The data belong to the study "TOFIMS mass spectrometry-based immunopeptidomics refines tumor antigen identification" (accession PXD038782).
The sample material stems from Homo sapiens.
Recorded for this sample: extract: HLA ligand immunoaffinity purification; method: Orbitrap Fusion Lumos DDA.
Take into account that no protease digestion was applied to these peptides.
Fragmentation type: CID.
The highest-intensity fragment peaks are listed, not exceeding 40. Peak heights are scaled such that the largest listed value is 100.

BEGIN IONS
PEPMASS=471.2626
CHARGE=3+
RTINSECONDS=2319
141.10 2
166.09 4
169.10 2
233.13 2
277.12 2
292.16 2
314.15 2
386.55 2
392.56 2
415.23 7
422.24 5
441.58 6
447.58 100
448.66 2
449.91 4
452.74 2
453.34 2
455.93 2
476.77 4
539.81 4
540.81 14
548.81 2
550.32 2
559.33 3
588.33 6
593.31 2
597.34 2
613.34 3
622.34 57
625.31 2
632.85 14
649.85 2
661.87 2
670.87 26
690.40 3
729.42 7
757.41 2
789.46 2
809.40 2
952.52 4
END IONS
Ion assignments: 166.09 [y1], 789.46 [y6], 952.52 [y7], 476.77 [y7^2], 540.81 [y8^2], 622.34 [y9^2], 415.23 [y9^3], 670.87 [y10^2], 447.58 [y10^3], 169.10 [b2], 559.33 [b9^2], 277.12 [y2-18], 613.34 [y9-18^2], 661.87 [y10-18^2], 314.15 [b3-18], 550.32 [b9-18^2], 141.10 [a2], 292.16 [int. YK]
Peptide: APYKYPRKIEF (prob. 99%)
Molecular formula: C69H102N16O16
Precursor mass error: -0.0 ppm
Intensity explained: 76%
Cleavages seen: 7 of 10
Precursor neutral mass: 1410.766 Da
Residues the ladder does not order: P6-I9